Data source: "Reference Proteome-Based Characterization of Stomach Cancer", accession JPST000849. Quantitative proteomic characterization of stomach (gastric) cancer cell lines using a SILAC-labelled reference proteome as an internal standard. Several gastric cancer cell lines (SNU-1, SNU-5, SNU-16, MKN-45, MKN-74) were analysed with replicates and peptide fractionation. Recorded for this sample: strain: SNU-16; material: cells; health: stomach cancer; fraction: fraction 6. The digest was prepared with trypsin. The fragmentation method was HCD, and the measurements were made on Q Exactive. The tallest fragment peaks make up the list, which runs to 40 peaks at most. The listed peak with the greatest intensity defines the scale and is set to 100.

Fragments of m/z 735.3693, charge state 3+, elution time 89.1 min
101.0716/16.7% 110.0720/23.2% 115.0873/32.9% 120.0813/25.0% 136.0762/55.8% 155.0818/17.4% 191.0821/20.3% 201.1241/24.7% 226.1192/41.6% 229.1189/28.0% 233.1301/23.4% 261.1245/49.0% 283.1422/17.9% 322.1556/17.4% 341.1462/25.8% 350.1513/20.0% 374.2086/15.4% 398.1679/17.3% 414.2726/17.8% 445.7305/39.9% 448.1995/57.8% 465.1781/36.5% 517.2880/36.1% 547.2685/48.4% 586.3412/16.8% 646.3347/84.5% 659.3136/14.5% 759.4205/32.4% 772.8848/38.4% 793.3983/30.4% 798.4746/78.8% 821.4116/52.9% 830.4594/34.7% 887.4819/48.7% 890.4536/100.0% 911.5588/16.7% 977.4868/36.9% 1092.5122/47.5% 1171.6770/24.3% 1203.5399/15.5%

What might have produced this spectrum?
YFHVVIAGPQDSPFEGGTFK[+8.0142] [0.99]

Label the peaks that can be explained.
- y8+, 890.45
- b5+, 646.33
- b3+, 448.20
- Imm-Y, 136.08
- b8+, 887.48
- b4+, 547.27
- y10+, 1092.51
- internal-PQ, 226.12
- y8++, 445.73
- y9+, 977.49
- y5+, 517.29
- b7+, 830.46
- b6+, 759.42
- y7+, 793.40
- internal-PQD, 341.15
- Imm-F, 120.08
- Imm-H, 110.07
- a2+, 283.14
- internal-GP, 155.08
- internal-GPQD, 398.17
- Imm-Q, 101.07
- y11-NH3+, 1203.54
- y12++, 659.31

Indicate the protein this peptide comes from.
Ubiquitin-conjugating enzyme E2 N (UBE2N, P61088), residues 34 to 53.

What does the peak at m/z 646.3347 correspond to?
That peak, m/z 646.3347, is b5+: the first 5 residues (YFHVV), charge 1+.

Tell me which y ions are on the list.
y5, y7, y8, y9, y10 and y12.

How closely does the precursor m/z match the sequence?
Since the calculated m/z is 735.3683, the error works out to +1.4 ppm.